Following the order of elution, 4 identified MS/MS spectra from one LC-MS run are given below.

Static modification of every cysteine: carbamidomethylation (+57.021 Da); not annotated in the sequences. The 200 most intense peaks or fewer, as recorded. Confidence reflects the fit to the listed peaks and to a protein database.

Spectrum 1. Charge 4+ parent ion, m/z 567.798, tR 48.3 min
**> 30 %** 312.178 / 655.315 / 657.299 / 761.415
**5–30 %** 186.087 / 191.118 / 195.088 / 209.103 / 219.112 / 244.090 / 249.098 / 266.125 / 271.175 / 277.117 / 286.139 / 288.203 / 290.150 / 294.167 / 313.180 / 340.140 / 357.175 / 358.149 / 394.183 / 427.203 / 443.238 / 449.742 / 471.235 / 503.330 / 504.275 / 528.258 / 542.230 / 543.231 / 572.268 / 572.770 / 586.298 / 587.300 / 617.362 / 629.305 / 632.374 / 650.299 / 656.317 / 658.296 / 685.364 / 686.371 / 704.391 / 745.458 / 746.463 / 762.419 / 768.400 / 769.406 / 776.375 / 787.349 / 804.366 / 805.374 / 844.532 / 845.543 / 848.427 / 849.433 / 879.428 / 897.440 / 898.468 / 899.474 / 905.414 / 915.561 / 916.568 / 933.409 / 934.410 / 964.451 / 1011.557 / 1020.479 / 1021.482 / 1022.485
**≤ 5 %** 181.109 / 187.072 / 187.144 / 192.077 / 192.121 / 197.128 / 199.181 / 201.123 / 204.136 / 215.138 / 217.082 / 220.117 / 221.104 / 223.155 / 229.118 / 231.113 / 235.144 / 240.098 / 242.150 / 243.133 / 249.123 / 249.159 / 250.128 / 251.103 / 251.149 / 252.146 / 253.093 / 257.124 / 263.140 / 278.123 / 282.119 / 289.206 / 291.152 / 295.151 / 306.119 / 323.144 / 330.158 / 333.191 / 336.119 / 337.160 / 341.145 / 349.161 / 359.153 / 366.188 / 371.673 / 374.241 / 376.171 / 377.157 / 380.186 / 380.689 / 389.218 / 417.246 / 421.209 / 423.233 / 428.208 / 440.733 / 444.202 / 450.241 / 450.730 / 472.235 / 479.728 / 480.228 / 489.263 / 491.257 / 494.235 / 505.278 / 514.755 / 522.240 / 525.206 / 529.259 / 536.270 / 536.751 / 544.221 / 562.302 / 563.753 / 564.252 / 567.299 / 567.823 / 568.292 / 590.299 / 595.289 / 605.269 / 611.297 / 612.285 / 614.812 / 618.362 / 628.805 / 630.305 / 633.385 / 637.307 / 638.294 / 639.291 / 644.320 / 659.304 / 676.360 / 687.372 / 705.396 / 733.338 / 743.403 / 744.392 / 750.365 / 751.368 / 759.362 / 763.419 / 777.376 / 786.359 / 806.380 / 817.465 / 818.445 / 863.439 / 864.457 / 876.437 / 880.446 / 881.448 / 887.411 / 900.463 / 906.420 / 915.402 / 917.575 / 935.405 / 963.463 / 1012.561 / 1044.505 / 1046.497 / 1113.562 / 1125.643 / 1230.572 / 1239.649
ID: ANAHQQHLQDILHGSLSELR selected as M+1
P(correct): 99%
Intensity explained: 24%
Bond coverage: 16 of 19
Taxon: Leishmania mexicana
Observed mass: 2267.163 Da (M+1 peak)
Stretches of unproven order: A1-N2, H7-L8, L19-R20
Labelled peaks: 761.42: y7; 898.47: y8; 288.20: y2; 762.42: y7 iso1; 704.39: y6; 617.36: y5; 504.28: y4; 572.27: b10++; 186.09: b2; 899.47: y8 iso1; 629.31: b11++ iso1; 449.74: y8++; 394.18: b4; 572.77: b10++ iso1; 1011.56: y9; 357.18: internal LQD; 271.18: y2-NH3; 650.30: b6; 1012.56: y9 iso1; 522.24: b5; 705.40: y6 iso1; 494.24: internal HLQD; 563.75: b10-NH3++; 743.40: y7-H2O; 618.36: y5 iso1; 377.16: b4-NH3; 505.28: y4 iso1; 289.21: y2 iso1; 376.17: b4-H2O; 564.25: b10-NH3++ iso1; 440.73: y8-H2O++; 257.12: b3; 763.42: y7 iso2; 366.19: a4; 514.76: b9++; 744.39: y7-NH3; 450.73: b8++; 450.24: y8++ iso1; 282.12: internal HGS; 417.25: y3; 628.81: b11++; 240.10: b3-NH3; 337.16: internal AHQ; 864.46: y15-H2O++; 323.14: internal NAH

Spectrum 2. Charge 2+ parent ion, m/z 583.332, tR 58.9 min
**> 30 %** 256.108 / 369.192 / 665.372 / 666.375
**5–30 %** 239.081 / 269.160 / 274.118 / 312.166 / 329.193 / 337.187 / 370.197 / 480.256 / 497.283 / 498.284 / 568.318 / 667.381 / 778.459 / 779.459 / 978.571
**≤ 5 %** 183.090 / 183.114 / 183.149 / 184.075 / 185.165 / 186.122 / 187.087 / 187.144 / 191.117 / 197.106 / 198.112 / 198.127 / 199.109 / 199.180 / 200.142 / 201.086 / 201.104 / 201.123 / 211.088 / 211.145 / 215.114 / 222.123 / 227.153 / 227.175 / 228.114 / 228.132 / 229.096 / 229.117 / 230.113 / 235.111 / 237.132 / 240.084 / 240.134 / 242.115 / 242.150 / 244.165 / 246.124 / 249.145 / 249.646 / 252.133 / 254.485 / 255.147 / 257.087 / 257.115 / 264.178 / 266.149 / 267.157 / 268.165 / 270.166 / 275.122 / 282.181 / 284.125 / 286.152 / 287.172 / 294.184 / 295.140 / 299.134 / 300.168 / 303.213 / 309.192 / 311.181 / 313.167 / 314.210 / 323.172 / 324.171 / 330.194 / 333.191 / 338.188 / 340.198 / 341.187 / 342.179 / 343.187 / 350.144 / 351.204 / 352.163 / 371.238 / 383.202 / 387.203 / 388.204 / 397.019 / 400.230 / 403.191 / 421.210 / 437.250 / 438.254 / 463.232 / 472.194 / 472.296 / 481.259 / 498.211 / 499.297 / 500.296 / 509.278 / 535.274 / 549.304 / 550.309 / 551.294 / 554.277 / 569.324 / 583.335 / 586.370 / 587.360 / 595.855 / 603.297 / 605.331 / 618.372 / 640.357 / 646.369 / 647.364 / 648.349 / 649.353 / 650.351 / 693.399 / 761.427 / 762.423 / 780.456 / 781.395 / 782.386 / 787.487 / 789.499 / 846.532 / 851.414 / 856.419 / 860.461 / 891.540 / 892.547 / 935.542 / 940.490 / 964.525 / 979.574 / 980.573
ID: WSLLPAPAPGR selected as M+1
P(correct): 99%
Intensity explained: 83%
Bond coverage: 8 of 10
Taxon: Leishmania mexicana
Observed mass: 1164.649 Da (M+1 peak)
Stretches of unproven order: P9-R11
Labelled peaks: 665.37: y7; 666.38: y7 iso1; 256.11: b2-H2O; 369.19: b3-H2O; 497.28: y5; 312.17: y3-NH3; 274.12: b2; 370.20: b3-H2O iso1; 778.46: y8; 329.19: y3; 667.38: y7 iso2; 480.26: y5-NH3; 498.28: y5 iso1; 779.46: y8 iso1; 568.32: y6; 978.57: y10; 337.19: internal PAPA; 387.20: b3; 892.55: y9 iso1; 648.35: y7-NH3; 201.12: internal SL; 891.54: y9; 246.12: a2; 979.57: y10 iso1; 275.12: b2 iso1; 266.15: internal PAP; 313.17: y3-NH3 iso1; 569.32: y6 iso1; 249.15: y5++; 383.20: y4-NH3; 400.23: y4; 481.26: y5-NH3 iso1; 199.18: internal LL-CO; 240.13: internal APA; 388.20: b3 iso1; 330.19: y3 iso1; 183.15: internal LP-CO; 649.35: y7-NH3 iso1; 338.19: internal PAPA iso1; 551.29: y6-NH3; 249.65: y5++ iso1; 980.57: y10 iso2; 282.18: internal LPA; 333.19: y7++; 761.43: y8-NH3; 314.21: internal SLL; 215.11: y2-NH3; 183.11: internal SL-H2O; 780.46: y8 iso2; 211.15: internal LP; 227.18: internal LL; 323.17: internal PAPG; 650.35: y7-NH3 iso2; 311.18: y3-H2O; 762.42: y8-NH3 iso1

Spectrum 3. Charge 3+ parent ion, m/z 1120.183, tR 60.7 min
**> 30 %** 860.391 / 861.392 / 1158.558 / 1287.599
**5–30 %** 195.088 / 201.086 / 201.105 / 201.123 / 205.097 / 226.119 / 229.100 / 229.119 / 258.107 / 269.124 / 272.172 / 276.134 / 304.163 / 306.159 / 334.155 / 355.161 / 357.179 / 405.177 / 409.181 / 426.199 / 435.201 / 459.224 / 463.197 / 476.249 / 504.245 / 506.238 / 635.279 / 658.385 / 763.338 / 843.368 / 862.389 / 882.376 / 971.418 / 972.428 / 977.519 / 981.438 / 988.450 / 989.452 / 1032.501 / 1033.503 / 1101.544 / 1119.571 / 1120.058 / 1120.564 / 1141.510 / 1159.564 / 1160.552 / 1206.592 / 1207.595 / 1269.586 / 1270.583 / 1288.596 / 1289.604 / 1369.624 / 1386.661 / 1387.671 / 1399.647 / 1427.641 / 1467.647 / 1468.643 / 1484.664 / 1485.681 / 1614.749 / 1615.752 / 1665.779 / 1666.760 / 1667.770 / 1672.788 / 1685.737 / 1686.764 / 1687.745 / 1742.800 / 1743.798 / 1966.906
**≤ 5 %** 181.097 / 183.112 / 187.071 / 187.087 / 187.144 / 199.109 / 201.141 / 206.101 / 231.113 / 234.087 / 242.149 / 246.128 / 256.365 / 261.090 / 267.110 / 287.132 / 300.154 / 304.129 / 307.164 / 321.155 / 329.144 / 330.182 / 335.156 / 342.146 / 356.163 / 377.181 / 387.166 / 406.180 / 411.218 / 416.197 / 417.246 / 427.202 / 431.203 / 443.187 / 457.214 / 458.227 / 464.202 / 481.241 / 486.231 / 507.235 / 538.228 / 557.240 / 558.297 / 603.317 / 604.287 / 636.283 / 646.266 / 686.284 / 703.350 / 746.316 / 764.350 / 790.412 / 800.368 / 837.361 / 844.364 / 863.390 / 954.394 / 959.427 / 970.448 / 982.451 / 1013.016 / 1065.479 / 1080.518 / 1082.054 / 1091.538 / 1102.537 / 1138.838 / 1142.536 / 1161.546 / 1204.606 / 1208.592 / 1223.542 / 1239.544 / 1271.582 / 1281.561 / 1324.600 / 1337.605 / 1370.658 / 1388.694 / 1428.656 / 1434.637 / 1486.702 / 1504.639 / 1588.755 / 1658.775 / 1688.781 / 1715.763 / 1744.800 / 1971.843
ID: FGAEVVAFRNDYDSN[Deamidated]GPMVEGLQPQEAMER selected as M+1
P(correct): 85%
Intensity explained: 65%
Bond coverage: 20 of 29
Taxon: Leishmania mexicana
Observed mass: 3357.527 Da (M+1 peak)
Stretches of unproven order: F1-G2, A7-R9, N10-D11, Y12-D13, S14-G16, P17-M18, E29-R30
Labelled peaks: 860.39: y7; 1158.56: y10; 1287.60: y11; 861.39: y7 iso1; 1159.56: y10 iso1; 1288.60: y11 iso1; 506.24: y4; 988.45: y8; 1386.66: y12; 1484.66: b13; 862.39: y7 iso2; 205.10: b2; 1206.59: b11; 1101.54: y9; 258.11: internal QE; 226.12: internal QP; 989.45: y8 iso1; 276.13: b3; 405.18: b4; 1207.60: b11 iso1; 1387.67: y12 iso1; 1289.60: y11 iso2; 971.42: y8-NH3; 357.18: internal GAEV; 476.25: a5; 435.20: y3; 426.20: internal PQEA; 843.37: y7-NH3; 1269.59: y11-H2O; 355.16: internal PQE; 1369.62: y12-NH3; 304.16: y2; 229.10: internal PM; 201.12: internal EV-CO; 504.25: b5; 1427.64: y25++; 201.11: internal PM-CO; 1270.58: y11-H2O iso1; 201.09: internal AE; 229.12: internal EV; 1467.65: b13-NH3; 1615.75: y14 iso1; 763.34: y6; 1614.75: y14; 972.43: y8-NH3 iso1; 635.28: y5; 977.52: b9; 1468.64: b13-NH3 iso1; 300.15: internal AEV; 1208.59: b11 iso2; 1971.84: b18; 486.23: b5-H2O; 387.17: b4-H2O; 970.45: y8-H2O; 746.32: y6-NH3; 427.20: internal PQEA iso1; 377.18: a4; 686.28: internal PQEAME; 863.39: y7 iso3; 636.28: y5 iso1; 242.15: internal LQ; 1271.58: y11-H2O iso2; 406.18: b4 iso1; 187.09: b2-H2O; 457.21: internal PMVE; 557.24: internal PQEAM; 287.13: y2-NH3; 603.32: b6; 844.36: y7-NH3 iso1; 187.07: internal EG; 417.25: internal VVAF; 356.16: internal PQE iso1; 329.14: internal QEA; 261.09: internal ME; 206.10: b2 iso1

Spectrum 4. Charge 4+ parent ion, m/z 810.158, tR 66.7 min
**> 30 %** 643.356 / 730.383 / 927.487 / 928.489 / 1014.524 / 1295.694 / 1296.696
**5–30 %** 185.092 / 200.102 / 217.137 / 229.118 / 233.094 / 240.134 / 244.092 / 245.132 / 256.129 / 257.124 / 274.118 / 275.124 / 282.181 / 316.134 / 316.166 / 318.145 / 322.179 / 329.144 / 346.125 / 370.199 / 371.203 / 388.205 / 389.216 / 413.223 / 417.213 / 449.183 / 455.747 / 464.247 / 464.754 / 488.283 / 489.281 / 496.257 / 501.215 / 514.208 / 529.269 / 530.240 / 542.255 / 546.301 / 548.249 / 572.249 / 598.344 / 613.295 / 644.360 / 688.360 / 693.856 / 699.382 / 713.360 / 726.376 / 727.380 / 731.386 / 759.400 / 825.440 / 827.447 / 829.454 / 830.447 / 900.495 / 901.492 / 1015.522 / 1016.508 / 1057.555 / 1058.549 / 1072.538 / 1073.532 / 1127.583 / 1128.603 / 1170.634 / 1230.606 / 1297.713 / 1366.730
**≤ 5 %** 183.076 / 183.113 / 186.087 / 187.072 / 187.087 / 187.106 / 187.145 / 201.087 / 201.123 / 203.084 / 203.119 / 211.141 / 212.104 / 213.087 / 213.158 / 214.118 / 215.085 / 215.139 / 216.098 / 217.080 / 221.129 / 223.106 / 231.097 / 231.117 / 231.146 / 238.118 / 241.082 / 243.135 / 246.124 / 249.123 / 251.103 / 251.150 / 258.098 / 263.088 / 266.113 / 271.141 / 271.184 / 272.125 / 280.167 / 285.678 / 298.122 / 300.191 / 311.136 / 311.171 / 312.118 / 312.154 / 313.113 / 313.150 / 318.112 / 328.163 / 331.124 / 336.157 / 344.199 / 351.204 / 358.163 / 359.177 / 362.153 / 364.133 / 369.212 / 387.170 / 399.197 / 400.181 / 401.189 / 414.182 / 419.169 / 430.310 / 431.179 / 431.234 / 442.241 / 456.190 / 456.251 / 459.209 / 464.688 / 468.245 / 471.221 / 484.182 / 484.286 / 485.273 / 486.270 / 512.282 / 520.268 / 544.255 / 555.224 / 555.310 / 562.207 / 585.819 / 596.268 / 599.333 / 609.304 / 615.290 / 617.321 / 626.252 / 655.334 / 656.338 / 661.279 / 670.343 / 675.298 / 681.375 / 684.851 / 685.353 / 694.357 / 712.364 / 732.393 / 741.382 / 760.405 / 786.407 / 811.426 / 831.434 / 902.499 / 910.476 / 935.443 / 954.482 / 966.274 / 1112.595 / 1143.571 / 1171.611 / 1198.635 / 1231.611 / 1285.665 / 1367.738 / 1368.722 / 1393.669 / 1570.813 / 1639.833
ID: HHLPLTQTEIDTLASWYSAGDAVSPGTGGVR selected as M+1
P(correct): 99%
Intensity explained: 44%
Bond coverage: 20 of 30
Taxon: Leishmania mexicana
Observed mass: 3236.603 Da (M+1 peak)
Stretches of unproven order: T8-E9, L13-A14, S15-W16, G20-D21, G26-R31
Labelled peaks: 730.38: y8; 643.36: y7; 829.45: y9; 370.20: b3-H2O; 731.39: y8 iso1; 388.21: b3; 275.12: b2; 1072.54: y12; 900.50: y10; 644.36: y7 iso1; 1057.56: b9; 546.30: y6; 598.34: b5; 185.09: internal SP; 455.75: b8-H2O++; 274.12: internal SW; 256.13: internal PGT; 699.38: b6; 1230.61: y14; 713.36: y8-NH3; 1073.53: y12 iso1; 693.86: b12++; 901.49: y10 iso1; 827.45: b7; 529.27: b9++; 322.18: y7++; 233.09: internal YS-H2O; 1058.55: b9 iso1; 371.20: b3-H2O iso1; 244.09: internal AGD; 1170.63: b10; 229.12: internal ID; 459.21: internal TEID; 685.35: b12-NH3++; 214.12: internal GGV; 217.08: internal DT; 670.34: internal PLTQTE; 456.25: b8-H2O++ iso1; 520.27: b9-H2O++; 1570.81: b14; 681.38: b6-H2O; 694.36: b12++ iso1; 1143.57: y13; 712.36: y8-H2O; 216.10: internal SAG; 910.48: b8-H2O; 238.12: internal PGT-H2O; 585.82: b10++; 1393.67: y15; 684.85: b12-H2O++; 251.15: internal HL; 1285.67: b11; 732.39: y8 iso2; 741.38: b13-H2O++; 1231.61: y14 iso1; 1639.83: b15-H2O; 187.15: internal LT-CO; 215.14: internal LT; 902.50: y10 iso2; 442.24: y10-NH3++; 358.16: internal EID; 231.10: internal TE; 243.14: b4++; 201.12: internal ID-CO; 213.09: internal TE-H2O; 246.12: internal SW-CO; 251.10: internal YS; 223.11: internal YS-CO; 313.15: internal PGTG; 331.12: internal SAGD; 187.11: internal VS; 187.07: internal DA

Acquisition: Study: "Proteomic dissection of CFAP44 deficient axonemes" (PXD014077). The sample was sourced from Leishmania mexicana MHOM/GT/2001/U1103. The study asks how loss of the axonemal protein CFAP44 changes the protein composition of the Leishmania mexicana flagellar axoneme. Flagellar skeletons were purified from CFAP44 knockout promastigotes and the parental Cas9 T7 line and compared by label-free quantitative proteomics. Experimental condition: strain: MHOM/GT/2001/U1103 Cas9 T7; material: flagellar skeletons (axonemes) of promastigotes; genotype: parental (Cas9 T7); extract: detergent- and salt-insoluble flagellar skeleton fraction. The proteins were cleaved with trypsin. The fragmentation method was HCD, and the measurements were made on Q Exactive.